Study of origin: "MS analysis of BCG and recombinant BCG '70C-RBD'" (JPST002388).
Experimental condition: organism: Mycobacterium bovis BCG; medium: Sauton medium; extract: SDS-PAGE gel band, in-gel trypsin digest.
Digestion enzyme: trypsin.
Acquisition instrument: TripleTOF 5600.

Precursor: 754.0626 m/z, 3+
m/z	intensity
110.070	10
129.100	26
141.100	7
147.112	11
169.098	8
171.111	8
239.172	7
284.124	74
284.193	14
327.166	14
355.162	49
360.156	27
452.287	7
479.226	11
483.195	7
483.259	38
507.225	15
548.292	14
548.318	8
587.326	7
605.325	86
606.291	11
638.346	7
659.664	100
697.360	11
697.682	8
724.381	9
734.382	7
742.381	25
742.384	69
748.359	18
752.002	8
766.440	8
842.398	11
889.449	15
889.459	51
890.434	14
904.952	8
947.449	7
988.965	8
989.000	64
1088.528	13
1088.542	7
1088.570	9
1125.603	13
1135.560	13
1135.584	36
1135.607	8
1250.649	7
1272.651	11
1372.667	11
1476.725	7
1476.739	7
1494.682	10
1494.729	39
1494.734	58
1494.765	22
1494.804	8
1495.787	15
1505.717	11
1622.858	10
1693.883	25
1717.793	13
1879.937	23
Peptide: LGLPADAKPFDFVFHGGSGSLK
Est. probability: 99%
Alternative assignments: none close
Modifications: none
Chemical formula: C106H158N26O29
Calculated monoisotopic mass: 2259.1688 Da
Mass error: -1.3 ppm
Bonds covered: 13 of 21
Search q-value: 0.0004
Stretches of unproven order: L1-G2, P9-D11, G16-L21
Fragment annotation: 147.112 is y1, 605.325 is y7, 742.384 is y8, 889.449 is y9, 1135.584 is y11, 1494.734 is y14, 1622.858 is y15, 1693.883 is y16, 904.952 is y17++, 1879.937 is y18, 989.000 is y19++, 659.664 is y19+++, 697.360 is y20+++, 171.111 is b2, 284.193 is b3, 452.287 is b5, 638.346 is b7, 766.440 is b8, 1125.603 is b11, 1272.651 is b12, 587.326 is y7-H2O, 724.381 is y8-H2O, 1476.725 is y14-H2O, 284.124 is internal PAD, 355.162 is internal PADA, 360.156 is internal PFD, 483.259 is internal PADAK, 507.225 is internal PFDF, 606.291 is internal PFDFV, 110.070 is imm. H